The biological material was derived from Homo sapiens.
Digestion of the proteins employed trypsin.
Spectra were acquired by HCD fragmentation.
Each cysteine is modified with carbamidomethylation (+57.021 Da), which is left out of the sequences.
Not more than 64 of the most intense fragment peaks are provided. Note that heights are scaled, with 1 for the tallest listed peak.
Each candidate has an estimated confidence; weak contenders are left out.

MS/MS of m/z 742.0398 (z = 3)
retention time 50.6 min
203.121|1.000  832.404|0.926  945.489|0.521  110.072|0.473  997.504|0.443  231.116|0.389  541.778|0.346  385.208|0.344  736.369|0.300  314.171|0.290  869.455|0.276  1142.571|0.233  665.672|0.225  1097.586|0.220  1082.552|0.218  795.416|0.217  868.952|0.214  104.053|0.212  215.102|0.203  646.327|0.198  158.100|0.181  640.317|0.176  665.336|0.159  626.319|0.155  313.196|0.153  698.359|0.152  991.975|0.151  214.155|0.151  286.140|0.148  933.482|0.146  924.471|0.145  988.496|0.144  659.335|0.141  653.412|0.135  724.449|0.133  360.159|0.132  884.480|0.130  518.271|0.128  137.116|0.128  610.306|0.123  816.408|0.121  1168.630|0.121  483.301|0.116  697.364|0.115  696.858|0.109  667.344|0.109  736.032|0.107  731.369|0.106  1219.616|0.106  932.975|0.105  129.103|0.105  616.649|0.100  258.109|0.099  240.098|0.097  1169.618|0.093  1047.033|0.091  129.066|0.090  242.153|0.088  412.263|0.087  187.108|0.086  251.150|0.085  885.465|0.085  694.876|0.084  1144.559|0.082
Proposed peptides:
* MVEQFKELHHIWQSQQR, probability 99%
Modifications: none; Formula: C99H150N30O27S; Calculated monoisotopic mass: 2223.1007 Da; Mass error: -1.4 ppm; Matched intensity: 67%; Neutral mass: 2223.098 Da
Fragment assignments:
203.121|1.000 [a2]  832.404|0.926 [y6]  945.489|0.521 [y7]  110.072|0.473 [immonium H]  997.504|0.443 [y15(2+)]  231.116|0.389 [b2]  541.778|0.346 [y8(2+)]  385.208|0.344 [n/a]  736.369|0.300 [prec-NH3(3+)]  314.171|0.290 [n/a]  869.455|0.276 [y13(2+)+i]  1142.571|0.233 [b9]  665.672|0.225 [y15(3+)+i]  1097.586|0.220 [n/a]  1082.552|0.218 [y8]  795.416|0.217 [y12(2+)]  868.952|0.214 [y13(2+)]  104.053|0.212 [immonium M]  215.102|0.203 [n/a]  646.327|0.198 [y5]  158.100|0.181 [n/a]  640.317|0.176 [b10(2+)]  665.336|0.159 [y15(3+)]  626.319|0.155 [n/a]  313.196|0.153 [n/a]  698.359|0.152 [y16(3+)]  991.975|0.151 [n/a]  214.155|0.151 [n/a]  286.140|0.148 [n/a]  933.482|0.146 [y14(2+)+i]  924.471|0.145 [y14-NH3(2+)]  988.496|0.144 [n/a]  659.335|0.141 [n/a]  653.412|0.135 [n/a]  724.449|0.133 [n/a]  360.159|0.132 [b3]  884.480|0.130 [n/a]  518.271|0.128 [y4]  137.116|0.128 [n/a]  610.306|0.123 [y9(2+)]  816.408|0.121 [n/a]  1168.630|0.121 [n/a]  483.301|0.116 [n/a]  697.364|0.115 [b11(2+)+i]  696.858|0.109 [b11(2+)]  667.344|0.109 [n/a]  736.032|0.107 [prec-H2O(3+)]  731.369|0.106 [y11(2+)]  1219.616|0.106 [y9]  932.975|0.105 [y14(2+)]  129.103|0.105 [n/a]  616.649|0.100 [n/a]  258.109|0.099 [EQ internal]  240.098|0.097 [EQ-H2O internal]  1169.618|0.093 [n/a]  1047.033|0.091 [y16(2+)]  129.066|0.090 [n/a]  242.153|0.088 [n/a]  412.263|0.087 [n/a]  187.108|0.086 [n/a]  251.150|0.085 [LH internal]  885.465|0.085 [n/a]  694.876|0.084 [n/a]  1144.559|0.082 [n/a]